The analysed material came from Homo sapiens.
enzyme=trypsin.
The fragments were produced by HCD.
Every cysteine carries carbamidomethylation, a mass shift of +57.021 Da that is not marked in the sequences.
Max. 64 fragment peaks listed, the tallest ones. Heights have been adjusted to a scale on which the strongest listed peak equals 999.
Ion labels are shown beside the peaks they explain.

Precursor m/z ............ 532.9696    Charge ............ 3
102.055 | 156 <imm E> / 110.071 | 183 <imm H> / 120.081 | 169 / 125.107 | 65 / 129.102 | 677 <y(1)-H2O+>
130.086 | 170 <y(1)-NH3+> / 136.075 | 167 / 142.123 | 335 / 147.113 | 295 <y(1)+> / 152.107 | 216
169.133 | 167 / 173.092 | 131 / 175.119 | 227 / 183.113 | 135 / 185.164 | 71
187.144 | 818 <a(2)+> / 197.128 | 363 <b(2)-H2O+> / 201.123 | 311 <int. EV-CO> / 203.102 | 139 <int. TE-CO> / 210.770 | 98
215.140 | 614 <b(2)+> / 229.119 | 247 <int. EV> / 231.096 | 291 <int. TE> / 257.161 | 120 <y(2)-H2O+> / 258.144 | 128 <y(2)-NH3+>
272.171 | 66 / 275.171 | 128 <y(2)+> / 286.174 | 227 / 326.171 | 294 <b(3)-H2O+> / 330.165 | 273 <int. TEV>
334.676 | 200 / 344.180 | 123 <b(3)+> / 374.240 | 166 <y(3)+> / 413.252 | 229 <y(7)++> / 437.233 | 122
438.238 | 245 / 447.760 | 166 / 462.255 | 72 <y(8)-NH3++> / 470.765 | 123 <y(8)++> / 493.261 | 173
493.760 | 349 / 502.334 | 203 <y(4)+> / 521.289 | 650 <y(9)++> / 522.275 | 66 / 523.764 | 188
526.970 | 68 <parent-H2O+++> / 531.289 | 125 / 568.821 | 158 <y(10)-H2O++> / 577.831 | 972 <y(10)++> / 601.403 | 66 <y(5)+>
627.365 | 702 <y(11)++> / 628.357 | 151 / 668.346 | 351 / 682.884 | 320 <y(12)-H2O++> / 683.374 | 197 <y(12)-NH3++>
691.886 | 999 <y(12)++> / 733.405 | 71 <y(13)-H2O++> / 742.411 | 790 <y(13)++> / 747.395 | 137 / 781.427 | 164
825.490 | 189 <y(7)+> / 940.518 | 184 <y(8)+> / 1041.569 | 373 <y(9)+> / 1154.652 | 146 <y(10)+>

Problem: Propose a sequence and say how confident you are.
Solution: LTEVLTDSHVKVQK (confidence 99%)

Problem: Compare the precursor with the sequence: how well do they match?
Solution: The calculated value is m/z 532.9700, and the resulting error is -0.8 ppm.